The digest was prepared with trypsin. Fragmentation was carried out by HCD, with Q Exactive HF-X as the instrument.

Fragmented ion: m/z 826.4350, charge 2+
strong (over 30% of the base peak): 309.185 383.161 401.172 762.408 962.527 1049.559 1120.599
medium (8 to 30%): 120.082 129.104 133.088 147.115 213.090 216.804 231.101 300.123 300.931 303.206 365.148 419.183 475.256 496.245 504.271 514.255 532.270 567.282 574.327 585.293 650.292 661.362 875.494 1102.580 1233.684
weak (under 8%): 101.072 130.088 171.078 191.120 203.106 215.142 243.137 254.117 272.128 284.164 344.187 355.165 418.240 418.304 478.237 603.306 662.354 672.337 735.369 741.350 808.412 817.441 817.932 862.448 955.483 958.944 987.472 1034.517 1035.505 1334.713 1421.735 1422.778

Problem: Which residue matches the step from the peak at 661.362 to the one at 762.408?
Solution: Measured gap 101.046 versus residue mass 101.048: a match to threonine (T).

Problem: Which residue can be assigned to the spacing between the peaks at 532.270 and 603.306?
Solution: That is a gap of 71.036, so it matches alanine (A) (residue mass 71.037).

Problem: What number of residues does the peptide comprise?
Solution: It has 17 residues.

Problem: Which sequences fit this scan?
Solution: ETSTLASSITSVGDGVK (confident)

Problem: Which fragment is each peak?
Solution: 129.104: y1-H2O | 130.088: y1-NH3 | 147.115: y1 | 203.106: a2 | 213.090: b2-H2O | 215.142: int(TL) | 231.101: b2 | 272.128: int(VGD) | 300.123: b3-H2O | 303.206: y3 | 401.172: b4-H2O | 419.183: b4 | 475.256: y5 | 504.271: a5 | 514.255: b5-H2O | 532.270: b5 | 574.327: y6 | 585.293: b6-H2O | 603.306: b6 | 661.362: y7 | 762.408: y8 | 875.494: y9 | 962.527: y10 | 1049.559: y11 | 1102.580: y12-H2O | 1120.599: y12 | 1233.684: y13

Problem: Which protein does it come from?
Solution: BMP family protein (KII88_07435, A0AB35G0Q1, Leuconostoc gelidum), residues 286 to 302.

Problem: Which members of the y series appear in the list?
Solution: y1, y3, y5, y6, y7, y8, y9, y10, y11, y12 and y13.

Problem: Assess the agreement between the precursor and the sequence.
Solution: Calculation gives m/z 826.4229, hence an error of +14.7 ppm.